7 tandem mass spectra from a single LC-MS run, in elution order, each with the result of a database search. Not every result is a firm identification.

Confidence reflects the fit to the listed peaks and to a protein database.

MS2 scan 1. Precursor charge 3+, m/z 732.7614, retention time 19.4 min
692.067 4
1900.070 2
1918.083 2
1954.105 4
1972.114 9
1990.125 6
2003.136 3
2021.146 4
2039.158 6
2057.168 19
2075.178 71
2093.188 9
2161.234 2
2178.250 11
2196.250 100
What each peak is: nothing assigned
Assignment: unidentified
Observed mass: 2195.262 Da

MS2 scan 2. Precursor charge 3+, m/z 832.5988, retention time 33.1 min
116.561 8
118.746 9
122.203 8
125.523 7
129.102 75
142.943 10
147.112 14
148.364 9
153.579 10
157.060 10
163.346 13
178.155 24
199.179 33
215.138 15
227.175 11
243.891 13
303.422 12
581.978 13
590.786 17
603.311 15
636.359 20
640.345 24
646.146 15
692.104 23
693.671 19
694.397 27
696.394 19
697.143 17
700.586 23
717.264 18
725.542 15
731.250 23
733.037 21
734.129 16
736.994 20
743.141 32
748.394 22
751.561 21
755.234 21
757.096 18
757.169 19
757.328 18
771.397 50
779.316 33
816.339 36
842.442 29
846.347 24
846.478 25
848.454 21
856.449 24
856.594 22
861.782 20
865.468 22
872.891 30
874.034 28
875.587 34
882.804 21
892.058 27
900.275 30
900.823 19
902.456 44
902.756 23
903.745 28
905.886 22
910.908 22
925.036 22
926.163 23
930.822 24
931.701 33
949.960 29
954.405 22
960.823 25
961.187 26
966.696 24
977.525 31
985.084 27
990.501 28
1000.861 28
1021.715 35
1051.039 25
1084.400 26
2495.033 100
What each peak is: nothing assigned
Assignment: none found
Observed mass: 2494.775 Da

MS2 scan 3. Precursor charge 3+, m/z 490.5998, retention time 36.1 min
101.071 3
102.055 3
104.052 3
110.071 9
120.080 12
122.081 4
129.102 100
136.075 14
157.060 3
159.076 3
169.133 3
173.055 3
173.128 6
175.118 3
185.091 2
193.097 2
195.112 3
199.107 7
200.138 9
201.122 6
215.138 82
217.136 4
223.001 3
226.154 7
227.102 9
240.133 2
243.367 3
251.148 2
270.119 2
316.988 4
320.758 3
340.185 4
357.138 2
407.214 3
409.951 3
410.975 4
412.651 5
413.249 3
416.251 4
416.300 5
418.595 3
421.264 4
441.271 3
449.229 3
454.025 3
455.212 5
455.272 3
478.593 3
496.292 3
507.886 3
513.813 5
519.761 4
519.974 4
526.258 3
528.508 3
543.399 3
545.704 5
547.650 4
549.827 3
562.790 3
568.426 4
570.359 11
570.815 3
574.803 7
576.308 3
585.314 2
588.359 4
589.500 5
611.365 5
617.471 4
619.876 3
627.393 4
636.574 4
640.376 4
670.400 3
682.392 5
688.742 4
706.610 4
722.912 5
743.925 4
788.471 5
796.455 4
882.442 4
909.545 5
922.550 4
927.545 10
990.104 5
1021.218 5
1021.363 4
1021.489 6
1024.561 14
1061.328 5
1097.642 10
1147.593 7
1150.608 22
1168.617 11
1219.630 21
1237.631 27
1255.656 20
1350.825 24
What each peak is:
| m/z | ion |
|---|---|
| 215.14 | y2 +PV |
| 200.14 | b2 +AK |
| 570.36 | b5 +KIE |
| 796.46 | b7 +PE |
| 909.55 | b8 +L |
| 455.27 | b8(2+) |
| 1024.56 | b9 +D |
| 1168.62 | b11 +GS |
| 1255.66 | b12 +S |
| 1150.61 | b11-18 |
| 1237.63 | b12-18 |
| 340.19 | internal IEP |
| 455.21 | internal PELD |
| 102.06 | imm(E) |
Assignment: AKKIEPELDGSSPV, almost certain, 98%
Molecular formula: C64H108N16O23
Cleavages seen: 7 of 13
From protein: Glucose-6-phosphate isomerase (GPI, Q3ZBD7)
Observed mass: 1468.778 Da
Stretches of unproven order: A1-K2, K3-E5, P6-E7, G10-S11, P13-V14

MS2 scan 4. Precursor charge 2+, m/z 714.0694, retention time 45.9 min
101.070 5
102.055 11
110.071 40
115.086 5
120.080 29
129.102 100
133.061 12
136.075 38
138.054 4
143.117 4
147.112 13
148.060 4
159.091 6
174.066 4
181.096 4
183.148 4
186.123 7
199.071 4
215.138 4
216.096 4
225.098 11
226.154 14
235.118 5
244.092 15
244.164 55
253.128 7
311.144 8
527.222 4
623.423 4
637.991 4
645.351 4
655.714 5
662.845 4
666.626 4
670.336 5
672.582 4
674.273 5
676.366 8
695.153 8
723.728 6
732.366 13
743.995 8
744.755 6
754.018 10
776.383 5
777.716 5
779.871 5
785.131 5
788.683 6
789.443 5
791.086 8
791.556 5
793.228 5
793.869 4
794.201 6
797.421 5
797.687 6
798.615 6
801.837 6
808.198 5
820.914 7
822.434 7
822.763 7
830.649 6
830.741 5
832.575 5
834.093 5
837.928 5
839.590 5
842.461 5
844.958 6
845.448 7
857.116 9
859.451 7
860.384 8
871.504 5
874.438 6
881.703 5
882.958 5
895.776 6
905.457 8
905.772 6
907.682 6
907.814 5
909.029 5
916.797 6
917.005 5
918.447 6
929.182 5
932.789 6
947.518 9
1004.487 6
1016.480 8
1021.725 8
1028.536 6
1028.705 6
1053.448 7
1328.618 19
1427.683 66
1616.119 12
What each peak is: nothing assigned
Assignment: none found
Observed mass: 1426.124 Da

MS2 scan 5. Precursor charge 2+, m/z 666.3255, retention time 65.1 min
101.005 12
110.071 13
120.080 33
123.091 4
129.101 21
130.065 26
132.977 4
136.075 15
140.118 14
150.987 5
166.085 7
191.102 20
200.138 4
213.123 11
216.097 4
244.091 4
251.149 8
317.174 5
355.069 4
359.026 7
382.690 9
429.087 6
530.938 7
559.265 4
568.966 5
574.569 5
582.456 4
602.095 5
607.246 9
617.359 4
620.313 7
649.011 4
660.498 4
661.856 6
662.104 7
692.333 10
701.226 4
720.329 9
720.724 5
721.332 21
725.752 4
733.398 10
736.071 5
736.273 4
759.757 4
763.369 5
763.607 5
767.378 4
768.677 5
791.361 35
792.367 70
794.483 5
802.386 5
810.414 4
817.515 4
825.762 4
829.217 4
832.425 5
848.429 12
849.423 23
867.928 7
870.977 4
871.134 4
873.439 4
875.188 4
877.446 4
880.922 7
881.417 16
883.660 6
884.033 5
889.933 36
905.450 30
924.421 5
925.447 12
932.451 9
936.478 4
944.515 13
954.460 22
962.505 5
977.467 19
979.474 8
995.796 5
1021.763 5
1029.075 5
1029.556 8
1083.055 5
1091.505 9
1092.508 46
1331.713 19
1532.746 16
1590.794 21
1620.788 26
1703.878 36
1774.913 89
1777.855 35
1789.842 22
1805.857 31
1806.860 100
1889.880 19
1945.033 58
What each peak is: nothing assigned
Assignment: unidentified
Observed mass: 1330.636 Da
Several fragments fit a peptide of similar m/z: DGRDYLALNEDLRSWTA (3+), giving y2 191.10, b5 607.25, y5 620.31, b6 720.33, y6 733.40, y7 848.43, y8 977.47, y9 1091.51

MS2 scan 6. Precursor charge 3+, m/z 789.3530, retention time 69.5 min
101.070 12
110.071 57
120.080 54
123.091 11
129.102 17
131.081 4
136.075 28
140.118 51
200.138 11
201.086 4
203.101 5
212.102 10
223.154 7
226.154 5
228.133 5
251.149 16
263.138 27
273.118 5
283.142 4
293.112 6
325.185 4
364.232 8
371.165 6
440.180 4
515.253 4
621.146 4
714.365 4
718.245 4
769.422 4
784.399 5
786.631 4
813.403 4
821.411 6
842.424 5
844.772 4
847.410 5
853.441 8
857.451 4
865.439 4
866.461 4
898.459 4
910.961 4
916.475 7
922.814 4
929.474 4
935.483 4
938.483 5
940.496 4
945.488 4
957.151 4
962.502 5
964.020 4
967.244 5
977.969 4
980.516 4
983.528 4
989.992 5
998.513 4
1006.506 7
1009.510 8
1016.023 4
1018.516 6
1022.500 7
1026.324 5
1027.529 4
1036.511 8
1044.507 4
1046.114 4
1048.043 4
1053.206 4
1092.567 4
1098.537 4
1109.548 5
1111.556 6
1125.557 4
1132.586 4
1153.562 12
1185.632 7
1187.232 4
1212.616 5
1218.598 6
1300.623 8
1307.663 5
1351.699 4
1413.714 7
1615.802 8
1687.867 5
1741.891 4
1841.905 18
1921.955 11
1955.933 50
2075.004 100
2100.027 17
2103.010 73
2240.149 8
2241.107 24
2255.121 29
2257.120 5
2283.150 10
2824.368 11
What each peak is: nothing assigned
Assignment: no reliable match
Observed mass: 2365.037 Da

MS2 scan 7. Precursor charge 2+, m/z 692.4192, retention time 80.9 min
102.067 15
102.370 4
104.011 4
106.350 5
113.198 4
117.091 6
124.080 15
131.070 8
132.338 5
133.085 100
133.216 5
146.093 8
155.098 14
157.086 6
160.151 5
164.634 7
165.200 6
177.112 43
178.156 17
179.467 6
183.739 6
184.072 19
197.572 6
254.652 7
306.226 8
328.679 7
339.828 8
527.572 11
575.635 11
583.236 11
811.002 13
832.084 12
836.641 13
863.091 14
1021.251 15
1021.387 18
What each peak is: nothing assigned
Assignment: none found
Observed mass: 1382.824 Da

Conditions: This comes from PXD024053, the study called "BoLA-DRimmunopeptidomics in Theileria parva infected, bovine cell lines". The sample was sourced from Bos taurus. Immunopeptidomics of Theileria parva-infected bovine lymphocyte cell lines with defined BoLA genotypes, to identify parasite peptides presented by BoLA-I and BoLA-DR as candidate T-cell antigens. These runs hold BoLA-DR (ILA-21) eluted peptides from individual cell lines, split into pooled odd and even HPLC fractions. The samples were not digested with a protease.